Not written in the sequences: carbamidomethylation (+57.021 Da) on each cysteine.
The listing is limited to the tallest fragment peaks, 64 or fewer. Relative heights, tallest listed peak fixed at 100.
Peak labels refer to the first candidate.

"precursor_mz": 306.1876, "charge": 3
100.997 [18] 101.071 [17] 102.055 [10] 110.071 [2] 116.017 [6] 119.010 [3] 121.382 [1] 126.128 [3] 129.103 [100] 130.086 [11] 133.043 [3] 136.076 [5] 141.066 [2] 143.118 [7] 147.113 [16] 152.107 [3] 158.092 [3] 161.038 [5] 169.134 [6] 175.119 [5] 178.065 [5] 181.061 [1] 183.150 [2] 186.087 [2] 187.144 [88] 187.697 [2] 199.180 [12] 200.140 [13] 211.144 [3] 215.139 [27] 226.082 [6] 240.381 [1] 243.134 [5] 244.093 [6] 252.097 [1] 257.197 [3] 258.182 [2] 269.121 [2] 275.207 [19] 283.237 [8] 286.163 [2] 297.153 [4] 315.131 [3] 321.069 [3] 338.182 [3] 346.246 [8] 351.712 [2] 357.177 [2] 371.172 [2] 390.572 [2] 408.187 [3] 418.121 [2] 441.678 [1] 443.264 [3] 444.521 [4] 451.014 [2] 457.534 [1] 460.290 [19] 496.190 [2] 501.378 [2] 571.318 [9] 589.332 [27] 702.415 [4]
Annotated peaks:
| m/z | ion |
|---|---|
| 102.055 | imm(E) |
| 129.103 | y1-H2O |
| 130.086 | y1-NH3 |
| 147.113 | y1 |
| 158.092 | internal NA-CO |
| 186.087 | internal NA |
| 187.144 | a2 |
| 200.140 | internal AK |
| 215.139 | b2 |
| 226.082 | internal EN-H2O |
| 243.134 | internal LE |
| 244.093 | internal EN |
| 257.197 | y2-H2O |
| 258.182 | y2-NH3 |
| 275.207 | y2 |
| 286.163 | y5-H2O²⁺ |
| 315.131 | internal ENA |
| 346.246 | y3 |
| 351.712 | y6²⁺ |
| 357.177 | internal LEN |
| 443.264 | y4-NH3 |
| 460.290 | y4 |
| 571.318 | b5 |
| 589.332 | y5 |
| 702.415 | y6 |
Putative IDs:
1) TLLENAKK [confident]
Elemental formula: C40H73N11O13; Error: +2.2 ppm; Source protein: Phosphoglycerate kinase (pgk, A0A0B7GTT2)

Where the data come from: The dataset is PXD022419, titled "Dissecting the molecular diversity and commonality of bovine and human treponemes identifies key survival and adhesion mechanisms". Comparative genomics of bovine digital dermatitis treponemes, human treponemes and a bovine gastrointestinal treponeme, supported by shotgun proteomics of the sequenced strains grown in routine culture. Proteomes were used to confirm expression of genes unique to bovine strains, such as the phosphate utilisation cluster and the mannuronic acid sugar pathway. Sample details: material: cell pellet. The sample was digested using trypsin. MS instrument: Q Exactive.